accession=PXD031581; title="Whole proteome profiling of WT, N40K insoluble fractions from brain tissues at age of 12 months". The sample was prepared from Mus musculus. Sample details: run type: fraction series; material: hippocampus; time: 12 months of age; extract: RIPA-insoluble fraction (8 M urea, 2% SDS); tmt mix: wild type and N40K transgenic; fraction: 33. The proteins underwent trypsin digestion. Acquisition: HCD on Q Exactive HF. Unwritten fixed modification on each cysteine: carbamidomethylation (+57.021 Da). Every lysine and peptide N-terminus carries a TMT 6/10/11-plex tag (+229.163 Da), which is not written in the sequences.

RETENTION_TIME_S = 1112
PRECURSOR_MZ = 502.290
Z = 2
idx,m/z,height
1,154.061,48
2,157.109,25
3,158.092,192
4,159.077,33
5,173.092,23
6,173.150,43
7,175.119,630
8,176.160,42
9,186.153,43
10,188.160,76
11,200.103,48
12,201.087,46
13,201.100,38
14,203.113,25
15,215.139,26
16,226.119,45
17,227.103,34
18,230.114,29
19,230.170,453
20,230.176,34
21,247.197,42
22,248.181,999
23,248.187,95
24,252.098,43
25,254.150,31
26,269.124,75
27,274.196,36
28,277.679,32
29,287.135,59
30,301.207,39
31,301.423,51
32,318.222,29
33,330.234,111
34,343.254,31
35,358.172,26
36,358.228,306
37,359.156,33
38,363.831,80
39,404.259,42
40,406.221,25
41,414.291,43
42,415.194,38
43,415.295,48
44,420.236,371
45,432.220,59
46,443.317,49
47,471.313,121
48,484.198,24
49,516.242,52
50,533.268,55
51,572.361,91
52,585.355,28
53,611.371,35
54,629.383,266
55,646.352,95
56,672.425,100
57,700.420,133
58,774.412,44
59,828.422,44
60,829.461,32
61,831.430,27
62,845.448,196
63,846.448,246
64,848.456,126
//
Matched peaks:
ion	m/z
y1-H2O	157.11
y1-NH3	158.09
y1	175.12
int(TGA)	230.11
tag ion	230.17
y2-NH3	287.14
a1	330.23
y3-NH3	358.17
b1	358.23
int(TGAE)	359.16
y4-NH3	415.19
y4	432.22
a2	443.32
b2	471.31
y5-NH3	516.24
y5	533.27
b3	572.36
b4-H2O	611.37
b4	629.38
y6	646.35
a5	672.43
b5	700.42
b6	829.46
Best candidate: QLTGAER
Confidence: 99%
Molecular formula: C39[13C]4H75N12[15N]O14 | Calculated mass: 1002.5661 Da | Matched intensity: 46% | Bonds covered: 6 of 6 | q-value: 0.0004 | Protein: Carboxyl-terminal PDZ ligand of neuronal nitric oxide synthase protein (Nos1ap, Q9D3A8) | Protein's organism: Mus musculus | Neutral mass: 1002.565 Da | Order taken from the database: none